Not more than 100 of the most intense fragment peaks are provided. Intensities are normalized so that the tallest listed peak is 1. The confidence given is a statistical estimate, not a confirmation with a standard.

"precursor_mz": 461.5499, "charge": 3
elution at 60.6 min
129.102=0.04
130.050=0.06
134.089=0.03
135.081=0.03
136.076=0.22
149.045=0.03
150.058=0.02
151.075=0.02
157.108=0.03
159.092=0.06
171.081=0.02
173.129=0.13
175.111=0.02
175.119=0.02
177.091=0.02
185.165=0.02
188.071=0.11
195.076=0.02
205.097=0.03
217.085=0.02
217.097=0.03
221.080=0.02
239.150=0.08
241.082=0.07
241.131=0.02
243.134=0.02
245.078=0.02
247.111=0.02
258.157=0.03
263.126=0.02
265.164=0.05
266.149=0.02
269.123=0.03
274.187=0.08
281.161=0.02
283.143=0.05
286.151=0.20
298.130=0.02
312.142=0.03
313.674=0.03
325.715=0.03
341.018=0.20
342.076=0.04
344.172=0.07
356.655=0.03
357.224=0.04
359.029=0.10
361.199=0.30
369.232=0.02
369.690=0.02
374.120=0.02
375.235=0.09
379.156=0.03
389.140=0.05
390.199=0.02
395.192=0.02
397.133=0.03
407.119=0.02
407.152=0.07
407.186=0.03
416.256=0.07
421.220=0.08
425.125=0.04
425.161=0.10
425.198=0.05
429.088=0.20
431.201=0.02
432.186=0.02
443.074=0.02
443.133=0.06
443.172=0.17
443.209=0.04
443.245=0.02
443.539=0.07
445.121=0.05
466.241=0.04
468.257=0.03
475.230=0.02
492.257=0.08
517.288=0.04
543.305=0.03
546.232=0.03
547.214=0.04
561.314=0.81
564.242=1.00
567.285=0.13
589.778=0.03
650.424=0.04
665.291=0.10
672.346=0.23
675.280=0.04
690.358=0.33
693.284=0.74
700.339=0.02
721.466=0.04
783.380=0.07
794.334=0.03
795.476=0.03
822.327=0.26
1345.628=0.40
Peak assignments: y1 at 205.097; y2 at 361.199; y4 at 561.314; y4^2+ at 281.161; y5 at 690.358; b2 at 286.151; b4 at 564.242; b5 at 693.284; b6 at 822.327; b9^2+ at 589.778; y2-NH3 at 344.172; y3-NH3 at 443.245; y4-H2O at 543.305; y5-H2O at 672.346; b2-NH3 at 269.123; b3-H2O at 431.201; b3-NH3 at 432.186; b4-H2O at 546.232; b4-NH3 at 547.214; b5-H2O at 675.280; a2 at 258.157; a3 at 421.220; a5 at 665.291; a6 at 794.334; DE internal at 245.078; TVR internal at 357.224; DEE internal at 374.120; imm Y at 136.076; imm W at 159.092
Leading candidate: REYDEETVRW
Confidence: very high
Calculated mass: 1381.6262 Da | Matched intensity: 56% | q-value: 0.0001 | Protein's organism: Homo sapiens | Stretches of unproven order: R1-E2, Y3-D4, T7-V8

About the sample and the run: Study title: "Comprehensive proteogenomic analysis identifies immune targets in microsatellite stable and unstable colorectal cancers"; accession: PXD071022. Sample source (organism): Homo sapiens. A protease was not used on the sample before the peptides were measured. Recorded on Orbitrap Ascend.